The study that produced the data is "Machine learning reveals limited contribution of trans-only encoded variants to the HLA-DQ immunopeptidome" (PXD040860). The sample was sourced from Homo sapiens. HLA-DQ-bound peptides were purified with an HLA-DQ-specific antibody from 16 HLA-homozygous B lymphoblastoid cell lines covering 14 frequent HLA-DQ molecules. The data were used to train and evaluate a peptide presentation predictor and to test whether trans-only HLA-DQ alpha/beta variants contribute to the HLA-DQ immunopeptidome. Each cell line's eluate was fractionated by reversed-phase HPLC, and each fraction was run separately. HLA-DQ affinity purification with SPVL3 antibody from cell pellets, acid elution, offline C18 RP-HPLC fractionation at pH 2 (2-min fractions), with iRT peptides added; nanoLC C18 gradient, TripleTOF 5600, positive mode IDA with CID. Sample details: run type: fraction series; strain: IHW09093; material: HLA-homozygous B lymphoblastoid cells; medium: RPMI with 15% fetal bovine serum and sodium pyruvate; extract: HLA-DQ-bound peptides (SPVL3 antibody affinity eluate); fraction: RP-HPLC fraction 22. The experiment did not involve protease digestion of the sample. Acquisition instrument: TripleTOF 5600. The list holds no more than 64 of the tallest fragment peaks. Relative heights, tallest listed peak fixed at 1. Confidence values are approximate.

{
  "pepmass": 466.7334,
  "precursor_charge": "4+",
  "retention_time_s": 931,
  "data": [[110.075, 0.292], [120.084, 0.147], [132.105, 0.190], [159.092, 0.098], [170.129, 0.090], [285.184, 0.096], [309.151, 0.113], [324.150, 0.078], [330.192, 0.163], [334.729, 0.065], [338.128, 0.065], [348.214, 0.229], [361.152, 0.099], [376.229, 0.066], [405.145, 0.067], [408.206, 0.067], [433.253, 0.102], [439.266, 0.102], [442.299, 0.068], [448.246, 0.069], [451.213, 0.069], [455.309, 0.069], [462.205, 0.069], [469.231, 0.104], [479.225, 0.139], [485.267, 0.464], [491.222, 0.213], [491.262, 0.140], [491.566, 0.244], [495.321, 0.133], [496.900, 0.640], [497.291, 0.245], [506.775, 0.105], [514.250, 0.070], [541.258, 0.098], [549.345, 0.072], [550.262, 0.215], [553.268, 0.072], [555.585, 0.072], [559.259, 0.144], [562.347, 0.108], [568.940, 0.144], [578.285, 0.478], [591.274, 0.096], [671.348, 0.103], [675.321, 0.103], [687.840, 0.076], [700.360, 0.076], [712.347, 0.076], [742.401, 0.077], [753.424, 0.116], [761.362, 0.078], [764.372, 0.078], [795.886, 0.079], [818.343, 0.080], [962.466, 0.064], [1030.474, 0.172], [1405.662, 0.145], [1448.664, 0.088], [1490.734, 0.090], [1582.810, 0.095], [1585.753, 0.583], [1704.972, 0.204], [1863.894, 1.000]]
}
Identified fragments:
132.11: y1
376.23: y3
348.21: b3
485.27: b4
671.35: b5
408.21: b7(2+)
1030.47: b9
559.26: b10(2+)
687.84: b12(2+)
496.90: b13(3+)
1585.75: b14
578.29: b15(3+)
330.19: b3-H2O
550.26: b10-H2O(2+)
110.08: a1
324.15: int. HW
120.08: imm(F)
159.09: imm(W)
Top hit: HPIHWGSNTSKENPFL
Conf.: confident
Other candidates: -
Chemical formula: C85H122N24O24 | Calculated mass: 1862.9064 Da | Precursor mass error: -1.0 ppm | Matched intensity: 43% | Cleavages seen: 10 of 15 | From protein: Cytokine receptor common subunit gamma (IL2RG, P31785) | Taxon: Homo sapiens | Precursor neutral mass: 1862.904 Da